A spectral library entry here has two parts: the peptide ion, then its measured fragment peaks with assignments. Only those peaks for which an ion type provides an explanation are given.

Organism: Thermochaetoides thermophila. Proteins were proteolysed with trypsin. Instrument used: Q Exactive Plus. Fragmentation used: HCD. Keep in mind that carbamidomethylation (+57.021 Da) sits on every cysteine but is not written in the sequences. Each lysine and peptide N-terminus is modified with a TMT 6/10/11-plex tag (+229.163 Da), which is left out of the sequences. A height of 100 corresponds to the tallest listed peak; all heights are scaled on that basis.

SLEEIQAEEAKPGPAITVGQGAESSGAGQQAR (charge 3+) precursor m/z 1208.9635
{175.118, 8} "y1"
{230.170, 30} "intact tag"
{317.201, 7} "b1"
{323.170, 5} "internal-PGPA"
{430.284, 5} "b2"
{559.329, 12} "b3"
{688.368, 24} "b4"
{801.451, 13} "b5"
{843.967, 100} "b11++"
{861.417, 17} "y9"
{921.006, 14} "b13++"
{929.514, 11} "b6"
{969.980, 16} "y21++"
{1000.555, 5} "b7"
{1005.047, 16} "b15++"
{1061.591, 10} "b16++"
{1112.119, 8} "b17++"
{1112.614, 12} "b17++ M+1"
{1118.512, 11} "y12"
{1129.592, 8} "b8"
{1148.605, 11} "y22++"
{1152.638, 4} "b18-H2O++"
{1161.648, 9} "b18++"
{1184.127, 11} "y23++"
{1202.962, 17} "precursor-H2O+++"
{1248.646, 5} "y24++"
{1249.154, 8} "y24++ M+1"
{1258.628, 11} "b9"
{1303.596, 16} "y14"
{1313.172, 6} "y25++"
{1329.673, 8} "b10"
{1348.693, 6} "y26++"
{1382.727, 4} "b23++"
{1402.662, 4} "y15"
{1403.673, 5} "y15 M+1"
{1404.212, 5} "y27-NH3++"
{1412.716, 5} "y27++"
{1469.262, 4} "y28++"
{1469.766, 9} "b25++"
{1503.704, 13} "y16"
{1686.921, 8} "b11"
{1725.877, 6} "b31++"
{1938.945, 7} "y21"
Conf.: almost certain

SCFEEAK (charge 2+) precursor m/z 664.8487
{230.170, 100} "intact tag"
{289.206, 11} "a1"
{317.201, 23} "b1"
{376.274, 48} "y1"
{447.312, 48} "y2"
{449.236, 12} "a2"
{477.231, 24} "b2"
{576.354, 28} "y3"
{596.306, 15} "a3"
{624.300, 14} "b3"
{655.843, 41} "precursor-H2O++"
{705.398, 23} "y4"
{725.349, 9} "a4"
{753.344, 41} "b4"
{852.464, 24} "y5"
{854.390, 15} "a5"
{882.385, 53} "b5"
{953.421, 28} "b6"
{1012.493, 34} "y6"
Conf.: almost certain

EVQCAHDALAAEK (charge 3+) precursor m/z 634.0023
{110.071, 22} "Imm-H"
{133.043, 3} "Imm-C(cam)"
{230.169, 10} "intact tag"
{253.092, 8} "internal-HD"
{324.129, 5} "internal-AHD"
{359.212, 3} "b1"
{376.274, 16} "y1"
{458.280, 5} "b2"
{477.735, 17} "b6++"
{484.159, 1} "internal-CAHD"
{487.306, 1} "y2-H2O"
{505.317, 17} "y2"
{526.243, 2} "b7-H2O++"
{526.741, 2} "b7-NH3++"
{535.249, 100} "b7++"
{542.301, 4} "y8++"
{561.762, 2} "b8-H2O++"
{570.767, 61} "b8++"
{576.354, 36} "y3"
{586.338, 13} "b3"
{618.305, 2} "b9-H2O++"
{627.309, 16} "b9++"
{628.000, 2} "precursor-H2O+++"
{647.391, 57} "y4"
{662.828, 8} "b10++"
{698.344, 2} "b11++"
{718.374, 4} "a4"
{746.369, 18} "b4"
{760.475, 24} "y5"
{789.411, 6} "a5"
{817.406, 34} "b5"
{831.512, 23} "y6"
{928.527, 1} "y7-H2O"
{946.539, 22} "y7"
{954.463, 1} "b6"
{1069.495, 2} "b7"
{1083.596, 4} "y8"
Conf.: almost certain

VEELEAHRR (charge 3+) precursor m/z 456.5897
{110.071, 18} "Imm-H"
{112.087, 11} "Imm-R-NH3"
{157.108, 4} "y1-H2O"
{158.092, 4} "y1-NH3"
{175.118, 59} "y1"
{226.129, 10} "y3-NH3++"
{230.169, 22} "intact tag"
{234.643, 8} "y3++"
{261.647, 8} "y4-NH3++"
{270.161, 52} "y4++"
{301.242, 7} "a1"
{314.192, 6} "y2-NH3"
{329.237, 16} "b1"
{334.682, 6} "y5++"
{382.710, 5} "y6-NH3++"
{391.224, 28} "y6++"
{430.286, 4} "a2"
{450.586, 12} "precursor-H2O+++"
{450.915, 33} "precursor-NH3+++"
{451.250, 35} "y3-NH3"
{458.280, 42} "b2"
{468.276, 5} "y3"
{520.266, 12} "y8++"
{522.287, 30} "y4-NH3"
{539.313, 7} "y4"
{559.328, 21} "a3"
{587.322, 100} "b3"
{597.323, 16} "b8++"
{651.330, 28} "y5-NH3"
{672.412, 7} "a4"
{700.405, 40} "b4"
{764.420, 6} "y6-NH3"
{801.456, 7} "a5"
{829.448, 40} "b5"
{893.462, 5} "y7-NH3"
{900.486, 16} "b6"
{1022.500, 8} "y8-NH3"
{1039.524, 5} "y8"
Conf.: almost certain